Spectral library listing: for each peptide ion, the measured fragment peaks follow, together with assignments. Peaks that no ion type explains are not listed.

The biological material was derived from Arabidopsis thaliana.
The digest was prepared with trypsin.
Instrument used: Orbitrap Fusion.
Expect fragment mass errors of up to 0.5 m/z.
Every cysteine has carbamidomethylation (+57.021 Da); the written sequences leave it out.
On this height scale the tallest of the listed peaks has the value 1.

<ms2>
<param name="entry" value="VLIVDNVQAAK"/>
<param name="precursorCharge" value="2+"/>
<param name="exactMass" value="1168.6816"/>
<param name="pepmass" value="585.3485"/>
<mzs>129.1 185.2 201.1 213.2 326.3 400.2 417.3 630.4 745.4 746.3 844.5 845.5 957.5 958.5</mzs>
<intensities>0.19 0.83 0.18 0.64 0.23 0.13 0.28 0.17 0.70 0.23 1.00 0.38 0.99 0.35</intensities>
<ann>"y1-H2O" "a2" "y2-NH3" "b2" "b3" "y4-NH3" "y4" "y6" "y7" "y7 M+1" "y8" "y8 M+1" "y9" "y9 M+1"</ann>
</ms2>
Chance of being right: 99%

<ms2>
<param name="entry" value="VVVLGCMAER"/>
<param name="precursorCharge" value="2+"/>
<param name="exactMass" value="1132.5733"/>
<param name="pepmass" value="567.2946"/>
<mzs>171.1 175.1 199.1 298.1 440.4 506.3 666.3 667.3 723.3 724.3 819.4 836.4 837.3 935.4 936.4 1034.6</mzs>
<intensities>0.32 0.10 0.43 0.15 0.06 0.07 0.11 0.06 1.00 0.28 0.05 0.77 0.28 0.83 0.35 0.05</intensities>
<ann>"a2" "y1" "b2" "b3" "a5" "y4" "y5" "y5 M+1" "y6" "y6 M+1" "y7-NH3" "y7" "y7 M+1" "y8" "y8 M+1" "y9"</ann>
</ms2>
Chance of being right: 99%

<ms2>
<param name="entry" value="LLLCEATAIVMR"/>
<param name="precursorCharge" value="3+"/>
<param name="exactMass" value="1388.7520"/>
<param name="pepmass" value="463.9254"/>
<mzs>175.1 199.2 227.3 306.1 340.4 405.1 446.2 518.4 519.6 589.4 690.5 700.3 761.6 872.6</mzs>
<intensities>0.35 0.38 0.16 0.35 0.18 1.00 0.16 0.69 0.14 0.53 0.32 0.14 0.14 0.16</intensities>
<ann>"y1" "a2" "b2" "y2" "b3" "y3" "y8++" "y4" "y4 M+1" "y5" "y6" "b6" "y7" "b8"</ann>
</ms2>
Chance of being right: 99%

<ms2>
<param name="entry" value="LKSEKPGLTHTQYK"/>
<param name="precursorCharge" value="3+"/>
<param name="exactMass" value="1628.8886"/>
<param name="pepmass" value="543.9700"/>
<mzs>129.1 310.2 421.3 506.5 514.0 522.7 539.3 587.0 676.5 686.0 695.0 759.2 777.4 947.4 1026.6 1027.5 1044.5 1045.6</mzs>
<intensities>1.00 0.12 0.10 0.41 0.08 0.19 0.16 0.30 0.15 0.18 0.49 0.20 0.11 0.10 0.14 0.10 0.92 0.49</intensities>
<ann>"y1-H2O" "y2" "y3-NH3" "y13+++" "y9-H2O++" "y9++" "y4" "y10++" "y5" "y12-H2O++" "y12++" "y13++" "y6" "y8" "y9-H2O" "y9-H2O M+1" "y9" "y9 M+1"</ann>
</ms2>
Chance of being right: 99%

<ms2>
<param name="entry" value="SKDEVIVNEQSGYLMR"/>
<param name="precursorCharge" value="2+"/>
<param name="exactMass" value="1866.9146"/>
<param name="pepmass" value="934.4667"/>
<mzs>216.3 331.2 460.2 531.3 559.3 644.4 672.4 708.4 726.4 771.4 854.4 855.4 925.7 983.5 984.5 1097.5 1098.5 1196.5 1197.5 1309.7 1310.7 1408.7 1409.8 1652.8 1653.9</mzs>
<intensities>0.17 0.20 0.17 0.18 0.36 0.13 0.22 0.13 0.19 0.12 0.21 0.14 0.13 0.25 0.19 0.92 0.58 1.00 0.79 0.83 0.64 0.20 0.18 0.15 0.16</intensities>
<ann>"b2" "b3" "b4" "a5" "b5" "a6" "b6" "y6-H2O" "y6" "b7" "y7" "y7 M+1" "p-H2O++" "y8" "y8 M+1" "y9" "y9 M+1" "y10" "y10 M+1" "y11" "y11 M+1" "y12" "y12 M+1" "y14" "y14 M+1"</ann>
</ms2>
Chance of being right: 99%

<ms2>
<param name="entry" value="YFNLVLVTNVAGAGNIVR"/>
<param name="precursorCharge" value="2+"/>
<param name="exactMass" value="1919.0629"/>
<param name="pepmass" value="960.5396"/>
<mzs>425.3 510.3 558.5 637.4 686.4 733.5 750.6 757.5 758.5 856.6 970.6 971.6 1071.6 1072.6 1170.7 1171.6 1283.8 1284.7 1382.8 1383.8</mzs>
<intensities>0.35 0.11 0.10 0.21 0.23 0.16 0.12 0.41 0.12 0.19 0.34 0.12 1.00 0.69 0.67 0.48 0.81 0.81 0.35 0.18</intensities>
<ann>"b3" "a4" "y5" "b5" "y7" "b6-NH3" "b6" "y8" "y8 M+1" "y9" "y10" "y10 M+1" "y11" "y11 M+1" "y12" "y12 M+1" "y13" "y13 M+1" "y14" "y14 M+1"</ann>
</ms2>
Chance of being right: 99%